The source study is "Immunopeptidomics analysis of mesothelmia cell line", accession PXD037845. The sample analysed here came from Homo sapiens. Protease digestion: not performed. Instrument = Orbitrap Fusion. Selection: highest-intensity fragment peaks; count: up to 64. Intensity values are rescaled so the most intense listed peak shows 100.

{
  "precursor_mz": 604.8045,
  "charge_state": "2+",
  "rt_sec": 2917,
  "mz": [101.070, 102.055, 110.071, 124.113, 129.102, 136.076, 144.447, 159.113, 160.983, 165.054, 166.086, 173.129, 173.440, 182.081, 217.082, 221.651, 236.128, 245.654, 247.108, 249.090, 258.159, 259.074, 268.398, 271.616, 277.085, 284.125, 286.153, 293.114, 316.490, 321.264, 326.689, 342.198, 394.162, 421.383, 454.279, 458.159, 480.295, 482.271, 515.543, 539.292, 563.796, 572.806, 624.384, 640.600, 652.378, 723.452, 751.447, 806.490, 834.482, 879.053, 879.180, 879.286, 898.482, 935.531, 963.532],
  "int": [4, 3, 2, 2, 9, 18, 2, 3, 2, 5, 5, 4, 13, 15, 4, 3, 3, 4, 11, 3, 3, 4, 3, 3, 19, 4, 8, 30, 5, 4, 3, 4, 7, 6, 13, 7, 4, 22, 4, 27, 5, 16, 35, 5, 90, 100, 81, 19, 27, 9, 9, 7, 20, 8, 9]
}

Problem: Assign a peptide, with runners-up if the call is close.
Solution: REPVGLVM[Oxidation]EY
Probability correct: 99%
Lower-ranked matches: none in contention

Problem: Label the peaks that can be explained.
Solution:
| m/z | ion |
|---|---|
| 723.452 | a7 |
| 652.378 | b6 |
| 751.447 | b7 |
| 624.384 | a6 |
| 293.114 | y2-H2O |
| 539.292 | b5 |
| 834.482 | b8-CH4SO |
| 482.271 | b4 |
| 898.482 | b8 |
| 277.085 | int. M[Oxidation]E |
| 136.076 | immonium Y |
| 572.806 | precursor-CH4SO++ |
| 182.081 | y1 |
| 454.279 | a4 |
| 963.532 | b9-CH4SO |
| 286.153 | b2 |
| 458.159 | y3 |
| 394.162 | y3-CH4SO |
| 259.074 | int. M[Oxidation]E-H2O |
| 249.090 | int. M[Oxidation]E-CO |
| 326.689 | b6++ |
| 258.159 | a2 |
| 102.055 | immonium E |

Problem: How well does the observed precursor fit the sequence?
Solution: Calculation gives m/z 604.8026, hence an error of +3.1 ppm.